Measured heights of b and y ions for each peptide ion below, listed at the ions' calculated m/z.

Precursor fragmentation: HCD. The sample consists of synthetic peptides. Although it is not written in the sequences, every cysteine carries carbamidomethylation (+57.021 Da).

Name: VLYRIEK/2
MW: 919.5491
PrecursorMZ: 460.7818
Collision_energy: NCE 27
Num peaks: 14
147.113 159 y1
213.160 210 b2
266.666 5 b4(2+)
276.155 27 y2
354.706 47 y5(2+)
387.729 7 b6(2+)
389.239 14 y3
411.248 233 y6(2+)
532.324 46 b4
545.341 50 y4
645.408 44 b5
708.404 999 y5
774.451 289 b6
821.488 369 y6

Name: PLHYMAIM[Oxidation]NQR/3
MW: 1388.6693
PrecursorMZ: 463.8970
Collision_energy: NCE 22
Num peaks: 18
211.144 83 b2
256.137 137 b4(2+)
303.178 309 y2
321.657 84 b5(2+)
348.203 78 b3
357.176 312 b6(2+)
413.718 80 b7(2+)
417.220 999 y3
487.235 154 b8(2+)
511.266 156 b4
521.744 72 y8(2+)
564.256 232 y4
590.273 67 y9(2+)
642.307 62 b5
646.816 225 y10(2+)
677.340 55 y5
713.344 573 b6
826.428 62 b7

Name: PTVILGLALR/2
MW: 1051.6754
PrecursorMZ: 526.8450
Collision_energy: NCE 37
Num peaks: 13
175.119 244 y1
199.108 499 b2
288.203 31 y2
298.176 407 b3
359.240 60 y3
411.260 119 b4
472.324 69 y4
524.344 8 b5
529.346 811 y5
642.430 987 y6
755.514 999 y7
854.582 840 y8
955.630 627 y9

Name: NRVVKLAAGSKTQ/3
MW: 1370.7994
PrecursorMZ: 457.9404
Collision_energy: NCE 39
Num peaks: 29
136.079 11 b2(2+)
147.076 427 y1
185.614 9 b3(2+)
232.129 4 y4(2+)
235.148 4 b4(2+)
248.124 387 y2
271.151 746 b2
296.158 20 y6(2+)
355.737 506 b6(2+)
370.220 615 b3
376.219 289 y3
391.256 91 b7(2+)
426.774 7 b8(2+)
452.267 126 y9(2+)
463.251 135 y4
469.288 855 b4
498.801 8 b10(2+)
520.273 305 y5
562.849 16 b11(2+)
591.310 243 y6
597.383 999 b5
613.372 7 b12(2+)
662.347 170 y7
710.467 48 b6
775.431 22 y8
781.504 28 b7
852.541 13 b8
909.563 17 b9
996.595 13 b10

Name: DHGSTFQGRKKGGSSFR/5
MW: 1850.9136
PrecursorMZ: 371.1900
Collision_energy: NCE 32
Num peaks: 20
175.119 452 y1
253.093 999 b2
310.115 595 b3
322.187 440 y2
360.540 204 y10(3+)
369.698 69 y7(2+)
397.147 311 b4
403.227 286 y11(3+)
409.219 265 y3
452.249 535 y12(3+)
485.932 40 y13(3+)
496.251 166 y4
498.194 192 b5
540.307 760 y10(2+)
553.273 228 y5
604.336 640 y11(2+)
610.294 712 y6
677.871 90 y12(2+)
738.389 81 y7
866.484 36 y8

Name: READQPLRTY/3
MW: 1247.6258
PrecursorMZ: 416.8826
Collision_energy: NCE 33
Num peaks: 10
182.081 94 y1
283.129 50 y2
286.151 180 b2
325.187 161 y5(2+)
357.188 227 b3
439.230 223 y3
472.215 999 b4
552.314 460 y4
600.274 187 b5
649.367 900 y5

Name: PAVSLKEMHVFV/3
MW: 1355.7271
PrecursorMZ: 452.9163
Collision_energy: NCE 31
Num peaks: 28
118.086 177 y1
169.097 999 b2
251.145 7 y4(2+)
265.155 730 y2
268.166 357 b3
355.198 216 b4
363.213 25 b7(2+)
364.223 22 y3
428.733 49 b8(2+)
445.234 15 y7(2+)
468.282 53 b5
497.263 984 b9(2+)
501.282 47 y4
501.776 5 y8(2+)
545.292 45 y9(2+)
546.797 239 b10(2+)
594.826 23 y10(2+)
596.377 21 b6
620.331 15 b11(2+)
630.344 31 y11(2+)
632.323 24 y5
725.419 28 b7
761.365 50 y6
856.460 42 b8
889.460 35 y7
993.519 72 b9
1002.544 8 y8
1089.576 33 y9

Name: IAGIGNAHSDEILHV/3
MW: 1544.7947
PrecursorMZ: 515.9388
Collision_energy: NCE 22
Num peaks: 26
118.086 2 y1
185.128 244 b2
242.150 43 b3
255.145 37 y2
355.234 18 b4
367.701 3 b8(2+)
368.229 8 y3
411.217 1 b9(2+)
475.241 5 y8(2+)
481.313 4 y4
510.759 4 y9(2+)
533.252 2 b11(2+)
567.781 11 y10(2+)
589.794 3 b12(2+)
596.291 220 y11(2+)
610.356 11 y5
646.336 2 b13(2+)
652.833 45 y12(2+)
681.344 999 y13(2+)
716.863 525 y14(2+)
725.383 3 y6
812.415 12 y7
949.474 7 y8
1020.511 2 y9
1065.496 2 b11
1178.580 6 b12

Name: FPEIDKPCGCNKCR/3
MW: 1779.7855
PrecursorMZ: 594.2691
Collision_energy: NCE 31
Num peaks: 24
175.119 62 y1
245.128 191 b2
335.150 37 y2
369.163 9 y5(2+)
374.171 104 b3
397.673 17 y6(2+)
463.245 26 y3
487.255 19 b4
494.234 9 b8(2+)
526.215 379 y8(2+)
577.287 61 y4
590.263 420 y9(2+)
602.282 36 b5
647.776 392 y10(2+)
704.318 837 y11(2+)
723.829 10 b12(2+)
737.318 39 y5
768.839 999 y12(2+)
794.340 76 y6
817.366 424 y13(2+)
954.370 58 y7
1051.423 420 y8
1179.518 18 y9
1294.545 18 y10

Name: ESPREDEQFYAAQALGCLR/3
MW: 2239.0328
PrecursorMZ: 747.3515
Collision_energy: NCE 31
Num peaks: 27
175.119 206 y1
217.082 31 b2
288.203 87 y2
309.673 34 y5(2+)
448.234 137 y3
470.236 31 b4
486.207 184 b8(2+)
505.255 999 y4
559.741 370 b9(2+)
618.339 824 y5
641.273 223 b10(2+)
676.791 173 b11(2+)
689.376 932 y6
714.305 70 b6
776.339 51 b13(2+)
811.858 84 b14(2+)
817.435 623 y7
843.348 109 b7
888.472 602 y8
959.509 636 y9
971.406 430 b8
1118.475 436 b9
1122.572 165 y10
1269.641 62 y11
1281.538 160 b10
1352.575 88 b11
1423.612 111 b12

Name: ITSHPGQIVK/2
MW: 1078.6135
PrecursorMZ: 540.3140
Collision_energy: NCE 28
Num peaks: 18
147.113 214 y1
215.139 126 b2
246.181 132 y2
361.185 42 b7(2+)
389.732 187 y7(2+)
417.727 32 b8(2+)
433.248 340 y8(2+)
439.230 246 b4
483.772 425 y9(2+)
487.324 20 y4
544.345 53 y5
641.398 999 y6
721.363 171 b7
778.457 119 y7
834.447 257 b8
865.489 342 y8
933.515 188 b9
966.537 127 y9

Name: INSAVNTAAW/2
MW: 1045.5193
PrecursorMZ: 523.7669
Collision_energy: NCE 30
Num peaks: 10
205.097 999 y1
228.134 97 b2
276.134 474 y2
315.166 64 b3
386.203 126 b4
448.219 22 y4
485.272 63 b5
599.315 66 b6
771.400 41 b8
842.437 23 b9

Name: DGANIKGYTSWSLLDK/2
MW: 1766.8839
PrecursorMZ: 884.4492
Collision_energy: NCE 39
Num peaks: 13
147.113 890 y1
173.056 515 b2
244.093 547 b3
262.140 999 y2
358.136 792 b4
375.224 455 y3
471.220 328 b5
488.308 272 y4
575.340 268 y5
656.336 172 b7
761.419 182 y6
848.451 139 y7
1169.584 324 y10